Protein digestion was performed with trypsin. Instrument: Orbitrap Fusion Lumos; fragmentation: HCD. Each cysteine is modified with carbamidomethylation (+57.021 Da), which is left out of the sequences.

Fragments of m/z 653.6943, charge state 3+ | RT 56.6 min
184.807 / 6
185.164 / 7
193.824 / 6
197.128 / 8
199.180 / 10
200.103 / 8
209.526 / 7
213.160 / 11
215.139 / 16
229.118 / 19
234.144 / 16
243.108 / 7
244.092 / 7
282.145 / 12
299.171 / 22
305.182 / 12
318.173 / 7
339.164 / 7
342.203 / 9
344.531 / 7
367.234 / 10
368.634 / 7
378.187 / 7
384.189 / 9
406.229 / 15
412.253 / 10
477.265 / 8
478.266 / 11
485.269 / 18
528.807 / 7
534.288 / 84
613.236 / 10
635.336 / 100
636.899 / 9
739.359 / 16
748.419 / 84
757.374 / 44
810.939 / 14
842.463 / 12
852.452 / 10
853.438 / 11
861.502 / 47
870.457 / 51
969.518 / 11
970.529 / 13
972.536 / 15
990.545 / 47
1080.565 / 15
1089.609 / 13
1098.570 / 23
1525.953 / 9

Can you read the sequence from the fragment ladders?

The precursor sits at m/z 653.6943 with charge 3+, so the neutral mass is 1958.061 Da.

Take water plus a proton (19.018) as the start and read the y series from the C-terminus:
y2 234.144: +215.126 = possibly K + S (order not shown)
y3 305.182: +71.038 = A
y4 406.229: +101.047 = T
y5 477.265: +71.036 = A
y6 534.288: +57.023 = G
y7 635.336: +101.048 = T
y8 748.419: +113.083 = L/I
y9 861.502: +113.083 = L/I
y10 990.545: +129.043 = E
y11 1089.609: +99.064 = V
MH+ exceeds the last y ion by 869.46, corresponding to a gap, left open

b series read N-terminus first; origin at a proton (1.007):
b2 200.103: +199.096 = possibly A + Q (order not shown)
b3 299.171: +99.068 = V
b4 412.253: +113.082 = L/I
b(n) 757.374: +345.121 = a gap, left open
b(n) 870.457: +113.083 = L/I
b(n) 969.518: +99.061 = V
b(n) 1098.570: +129.052 = E

The steps fix (199.096 Da)VL(345.121 Da)LVELLTGATA(215.126 Da), where a mass stands for residues that they leave open. Mass does not tell L from I, so L stands for either.

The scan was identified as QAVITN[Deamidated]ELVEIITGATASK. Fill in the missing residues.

QA weighs 199.096, for the gap of 199.096.
TN[Deamidated]E weighs 345.117, for the gap of 345.121.
SK weighs 215.127, for the gap of 215.126.
Calculated mass 1958.057 Da; observed 1958.061 Da.

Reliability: 95%
Marked peaks: 185.16 is internal-VI-28, 197.13 is internal-IT-18, 200.10 is b2, 213.16 is internal-VI, 215.14 is internal-IT, 229.12 is internal-VE, 234.14 is y2, 282.15 is b3-17, 299.17 is b3, 305.18 is y3, 318.17 is y7(2+), 342.20 is internal-ELV, 406.23 is y4, 412.25 is b4, 477.27 is y5, 534.29 is y6, 635.34 is y7, 739.36 is b7-18, 748.42 is y8, 757.37 is b7, 842.46 is a8, 852.45 is b8-18, 853.44 is b8-17, 861.50 is y9, 870.46 is b8, 969.52 is b9, 970.53 is b9 13C, 972.54 is y10-18, 990.55 is y10, 1080.57 is b10-18, 1089.61 is y11, 1098.57 is b10